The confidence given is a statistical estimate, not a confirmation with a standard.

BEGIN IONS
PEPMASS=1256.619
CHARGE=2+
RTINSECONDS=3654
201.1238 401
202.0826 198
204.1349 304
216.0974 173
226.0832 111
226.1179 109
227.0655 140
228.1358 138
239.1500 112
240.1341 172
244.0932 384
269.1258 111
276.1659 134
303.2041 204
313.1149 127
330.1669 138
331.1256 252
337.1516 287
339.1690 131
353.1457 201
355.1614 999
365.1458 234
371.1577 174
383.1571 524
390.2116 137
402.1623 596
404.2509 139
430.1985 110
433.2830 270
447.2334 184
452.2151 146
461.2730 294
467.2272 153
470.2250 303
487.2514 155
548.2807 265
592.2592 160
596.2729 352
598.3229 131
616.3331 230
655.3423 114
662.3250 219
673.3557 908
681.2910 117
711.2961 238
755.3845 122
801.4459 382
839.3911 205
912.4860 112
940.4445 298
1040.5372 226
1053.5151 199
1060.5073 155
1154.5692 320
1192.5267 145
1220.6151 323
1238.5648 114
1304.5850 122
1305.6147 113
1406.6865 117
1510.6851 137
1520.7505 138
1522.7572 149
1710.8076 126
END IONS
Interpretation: unassigned

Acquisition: enzyme=trypsin. Instrument: Q Exactive (fragmentation by HCD).